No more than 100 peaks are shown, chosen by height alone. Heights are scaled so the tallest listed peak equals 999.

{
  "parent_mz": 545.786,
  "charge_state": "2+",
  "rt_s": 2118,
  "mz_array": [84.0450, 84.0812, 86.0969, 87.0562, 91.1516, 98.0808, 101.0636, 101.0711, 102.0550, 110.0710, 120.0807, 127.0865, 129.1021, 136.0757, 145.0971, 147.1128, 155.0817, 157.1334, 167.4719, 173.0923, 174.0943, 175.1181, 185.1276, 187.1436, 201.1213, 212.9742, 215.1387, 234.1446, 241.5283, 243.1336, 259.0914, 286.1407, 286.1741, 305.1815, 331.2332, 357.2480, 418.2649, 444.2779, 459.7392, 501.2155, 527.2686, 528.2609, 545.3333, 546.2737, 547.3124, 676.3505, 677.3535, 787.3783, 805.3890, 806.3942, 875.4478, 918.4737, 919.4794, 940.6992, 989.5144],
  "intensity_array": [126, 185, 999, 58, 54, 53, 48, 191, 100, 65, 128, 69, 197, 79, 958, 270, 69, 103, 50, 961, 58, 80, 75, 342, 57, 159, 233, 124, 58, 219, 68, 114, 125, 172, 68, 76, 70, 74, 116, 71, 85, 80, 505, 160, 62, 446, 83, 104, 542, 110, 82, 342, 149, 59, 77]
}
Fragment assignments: {"147.1128": "y1", "234.1446": "y2", "305.1815": "y3", "418.2649": "y4", "676.3505": "y6", "805.3890": "y7", "918.4737": "y8", "459.7392": "y8++", "989.5144": "y9", "173.0923": "b2", "286.1741": "b3", "129.1021": "y1-H2O", "787.3783": "y7-H2O", "155.0817": "b2-H2O", "145.0971": "a2", "157.1334": "int AL-CO", "185.1276": "int AL", "215.1387": "int LE-CO", "243.1336": "int LE", "259.0914": "int EE", "501.2155": "int LEEE", "84.0450": "imm(E-H2O)", "84.0812": "imm(K-NH3)", "86.0969": "imm(L/I)", "102.0550": "imm(E)", "174.0943": "b2 M+1", "677.3535": "y6 M+1", "806.3942": "y7 M+1", "919.4794": "y8 M+1"}
Proposed peptide: TALEEEIASK, 99%
Formula: C46H79N11O19 | Share of listed intensity explained: 71% | From protein: IQ motif containing GTPase activating protein 2 (IQGAP2, A0AAA9TLU6) | Protein positions: 945-954 | Measured neutral mass: 1089.557 Da

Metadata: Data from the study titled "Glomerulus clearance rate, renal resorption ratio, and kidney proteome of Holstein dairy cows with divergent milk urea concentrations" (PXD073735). Material from Bos taurus was analysed. The sample: strain: German Holstein; material: kidney cortex and medulla; medium: total mixed ration, 15% crude protein. The digesting enzyme was trypsin. Acquisition was done on Q Exactive HF.